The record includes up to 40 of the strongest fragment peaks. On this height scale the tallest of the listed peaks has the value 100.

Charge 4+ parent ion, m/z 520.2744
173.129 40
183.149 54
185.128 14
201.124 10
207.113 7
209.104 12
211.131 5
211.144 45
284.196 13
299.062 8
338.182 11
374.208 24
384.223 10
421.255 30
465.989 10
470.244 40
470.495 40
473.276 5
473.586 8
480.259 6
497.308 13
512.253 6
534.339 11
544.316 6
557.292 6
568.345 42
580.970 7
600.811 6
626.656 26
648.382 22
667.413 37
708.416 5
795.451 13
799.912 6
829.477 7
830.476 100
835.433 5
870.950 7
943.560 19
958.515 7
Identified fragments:
173.129 → a2
185.128 → y1
201.124 → b2
211.131 → y3(2+)
284.196 → y2
338.182 → b3
421.255 → y3
470.244 → y16(4+)
470.495 → y16(4+) 13C
480.259 → b5
534.339 → y4
557.292 → y14(3+)
580.970 → y15(3+)
600.811 → y10(2+)
626.656 → y16(3+)
648.382 → y5
795.451 → y6
799.912 → y13(2+)
835.433 → y14(2+)
870.950 → y15(2+)
958.515 → y7
Possible identities:
1. TVHAAFDK[Label:13C(6)15N(2)]GGQYFNIHVR[Label:13C(6)15N(4)] (confident)
PTMs: a heavy SILAC label on K8 and a heavy SILAC label on R18
Elemental formula: C82[13C]12H138N22[15N]6O25
Theoretical neutral mass: 2077.0613 Da
Matched intensity: 44%
Cleavages seen: 12 of 17
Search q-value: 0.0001
Precursor neutral mass: 2077.068 Da
Order not fixed by the main ion series: T1-V2, F6-K8, G9-Q11

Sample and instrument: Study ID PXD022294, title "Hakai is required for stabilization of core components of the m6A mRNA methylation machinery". Taxonomy: Drosophila melanogaster. Recorded for this sample: strain: S2R+; material: cells; silac mix: Hakai knockdown (heavy) vs lacZ control knockdown (light), forward. Digestion of the proteins employed trypsin. Fragment spectra were generated by HCD and measured on Q Exactive Plus.